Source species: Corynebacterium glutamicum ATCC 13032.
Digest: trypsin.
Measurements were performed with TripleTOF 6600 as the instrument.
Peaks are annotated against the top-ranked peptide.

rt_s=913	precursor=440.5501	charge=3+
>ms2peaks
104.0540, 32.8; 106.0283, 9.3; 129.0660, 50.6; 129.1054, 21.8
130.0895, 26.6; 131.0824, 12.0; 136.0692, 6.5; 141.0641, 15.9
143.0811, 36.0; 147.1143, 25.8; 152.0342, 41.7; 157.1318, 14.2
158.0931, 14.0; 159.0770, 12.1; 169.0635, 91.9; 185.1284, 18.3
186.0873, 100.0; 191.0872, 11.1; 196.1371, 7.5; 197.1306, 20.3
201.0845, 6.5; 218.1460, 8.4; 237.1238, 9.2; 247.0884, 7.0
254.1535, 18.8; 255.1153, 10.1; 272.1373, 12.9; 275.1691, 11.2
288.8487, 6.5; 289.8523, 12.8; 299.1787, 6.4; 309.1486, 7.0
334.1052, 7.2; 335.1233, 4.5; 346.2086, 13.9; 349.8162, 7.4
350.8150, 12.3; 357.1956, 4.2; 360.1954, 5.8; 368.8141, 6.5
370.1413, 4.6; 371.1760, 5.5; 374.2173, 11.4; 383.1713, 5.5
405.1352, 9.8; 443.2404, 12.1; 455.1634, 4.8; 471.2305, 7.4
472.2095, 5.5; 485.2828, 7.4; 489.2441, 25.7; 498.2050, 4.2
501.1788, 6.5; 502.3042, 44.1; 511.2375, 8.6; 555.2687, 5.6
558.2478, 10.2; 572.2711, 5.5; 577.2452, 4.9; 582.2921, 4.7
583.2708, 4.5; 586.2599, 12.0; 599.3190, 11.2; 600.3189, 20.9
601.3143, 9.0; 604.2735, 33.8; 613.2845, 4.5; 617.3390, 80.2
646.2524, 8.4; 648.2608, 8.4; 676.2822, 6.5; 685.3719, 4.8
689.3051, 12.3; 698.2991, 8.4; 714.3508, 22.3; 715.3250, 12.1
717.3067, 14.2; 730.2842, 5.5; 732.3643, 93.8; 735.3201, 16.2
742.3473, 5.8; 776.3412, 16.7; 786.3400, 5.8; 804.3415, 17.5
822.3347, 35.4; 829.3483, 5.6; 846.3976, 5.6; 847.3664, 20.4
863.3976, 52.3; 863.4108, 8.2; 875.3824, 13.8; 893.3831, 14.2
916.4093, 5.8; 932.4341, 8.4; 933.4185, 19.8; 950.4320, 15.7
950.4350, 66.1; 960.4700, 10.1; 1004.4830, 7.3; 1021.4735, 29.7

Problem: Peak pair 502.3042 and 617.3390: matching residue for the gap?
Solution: The residue mass of aspartate (D) is 115.0269, which matches the gap of 115.0348.

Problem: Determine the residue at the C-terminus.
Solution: Lysine, written K.

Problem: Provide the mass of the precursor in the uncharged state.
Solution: Applying (m/z − 1.00728) × 3 yields 1318.628 Da.

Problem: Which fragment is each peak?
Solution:
y_1 +K 147.1143
y_2 +A 218.1460
y_3 +G 275.1691
y_4 +A 346.2086
y_5 +R 502.3042
y_6 +D 617.3390
y_7 +D 732.3643
y_8 +M 863.3976
y_9 +S 950.4350
y_10 +A 1021.4735
y_10++ 511.2375
b_2 +GQ 186.0873
y_5-NH3 485.2828
y_6-H2O 599.3190
y_6-NH3 600.3189
y_7-H2O 714.3508
y_7-NH3 715.3250
y_9-H2O 932.4341
y_9-NH3 933.4185
b_2-NH3 169.0635
a_2 158.0931
int. AG 129.0660
int. AS-CO 131.0824
int. AS-H2O 141.0641
int. IA-CO 157.1318
int. AS 159.0770
int. IA 185.1284
int. DR 272.1373
int. SMD 334.1052
imm M 104.0540

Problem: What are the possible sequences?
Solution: GQIASMDDRAGAK
Conf.: near certain, 99%
Not ruled out: none found